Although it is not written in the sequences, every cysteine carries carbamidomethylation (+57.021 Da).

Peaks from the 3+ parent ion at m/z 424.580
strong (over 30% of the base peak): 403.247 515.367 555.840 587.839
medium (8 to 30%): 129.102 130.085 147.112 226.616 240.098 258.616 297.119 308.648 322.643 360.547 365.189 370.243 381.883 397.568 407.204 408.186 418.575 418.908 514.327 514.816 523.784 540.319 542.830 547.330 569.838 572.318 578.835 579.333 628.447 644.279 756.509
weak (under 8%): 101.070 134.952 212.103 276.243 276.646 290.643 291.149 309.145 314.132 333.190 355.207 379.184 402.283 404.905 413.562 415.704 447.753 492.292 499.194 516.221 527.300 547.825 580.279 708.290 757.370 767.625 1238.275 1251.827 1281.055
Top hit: PM(ox)RDQIIRVK (prob. 0.99)
Mods: oxidation on M2; Calculated monoisotopic mass: 1270.7180 Da; Matched intensity: 60%; Measured neutral mass: 1270.718 Da
Interpreted peaks:
immonium Q: 101.070
y1-18: 129.102
y1-17: 130.085
y1: 147.112
b4^2: 258.616
b5-17^2: 314.132
b5^2: 322.643
y6-17^2: 370.243
b6^2: 379.184
y3: 402.283
prec-64^3: 403.247
prec-18^3: 418.575
prec-17^3: 418.908
b4-17: 499.194
y8^2: 514.327
y4: 515.367
b4: 516.221
y9-64^2: 555.840
y9-18^2: 578.835
y9-17^2: 579.333
b5-64: 580.279
y9^2: 587.839
y5: 628.447
b5: 644.279
y6: 756.509
b6: 757.370

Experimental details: The sample was obtained from Homo sapiens. The proteins underwent trypsin digestion. For these spectra the fragmentation method was HCD.